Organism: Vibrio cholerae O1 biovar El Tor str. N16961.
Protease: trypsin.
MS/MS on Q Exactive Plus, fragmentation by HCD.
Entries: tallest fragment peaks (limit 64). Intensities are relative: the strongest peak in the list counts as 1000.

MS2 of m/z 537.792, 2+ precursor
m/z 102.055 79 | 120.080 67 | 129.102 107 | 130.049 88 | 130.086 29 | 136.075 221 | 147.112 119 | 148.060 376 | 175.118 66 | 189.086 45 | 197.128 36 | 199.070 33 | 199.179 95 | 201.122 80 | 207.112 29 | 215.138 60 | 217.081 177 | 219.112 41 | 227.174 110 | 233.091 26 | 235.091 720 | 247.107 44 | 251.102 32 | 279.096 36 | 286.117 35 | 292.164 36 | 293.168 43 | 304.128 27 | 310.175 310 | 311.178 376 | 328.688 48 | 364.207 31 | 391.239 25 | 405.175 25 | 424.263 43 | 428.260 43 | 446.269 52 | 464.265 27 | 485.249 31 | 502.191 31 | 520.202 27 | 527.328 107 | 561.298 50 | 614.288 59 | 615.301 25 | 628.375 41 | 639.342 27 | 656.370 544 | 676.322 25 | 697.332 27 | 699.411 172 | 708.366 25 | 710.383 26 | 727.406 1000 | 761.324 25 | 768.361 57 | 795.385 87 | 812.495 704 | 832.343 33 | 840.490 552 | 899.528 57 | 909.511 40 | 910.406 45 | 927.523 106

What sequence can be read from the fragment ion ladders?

Precursor record: m/z 537.792 | charge 2+ | neutral mass 1073.569 Da.

b-ion ladder, read starting at the N-terminus, from a single proton (1.007):
b(n) 428.260: +427.253 = a gap of unknown composition
b(n) 527.328: +99.068 = V
b(n) 656.370: +129.042 = E
b(n) 727.406: +71.036 = A
b(n) 840.490: +113.084 = L/I
b(n) 927.523: +87.033 = S
Going from the last b ion to the whole peptide (MH+ minus water): 129.04 = E

From these steps alone: [gap 427.253]VEALSE. Any L could be I.

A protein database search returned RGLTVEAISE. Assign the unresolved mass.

RGLT weighs 427.254, for the gap of 427.253.
The whole peptide comes to 1073.572 Da, against 1073.569 measured.

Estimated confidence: 0.99
Matched peaks: 102.055 = Imm-E | 130.049 = y(1)-H2O | 148.060 = y(1) | 197.128 = int LT-H2O | 201.122 = int TV | 215.138 = int LT | 217.081 = y(2)-H2O | 235.091 = y(2) | 328.688 = b(6)++ | 364.207 = b(7)++ | 428.260 = b(4) | 464.265 = b(9)++ | 527.328 = b(5) | 628.375 = a(6) | 639.342 = b(6)-NH3 | 656.370 = b(6) | 699.411 = a(7) | 710.383 = b(7)-NH3 | 727.406 = b(7) | 812.495 = a(8) | 840.490 = b(8) | 899.528 = a(9) | 909.511 = b(9)-H2O | 927.523 = b(9)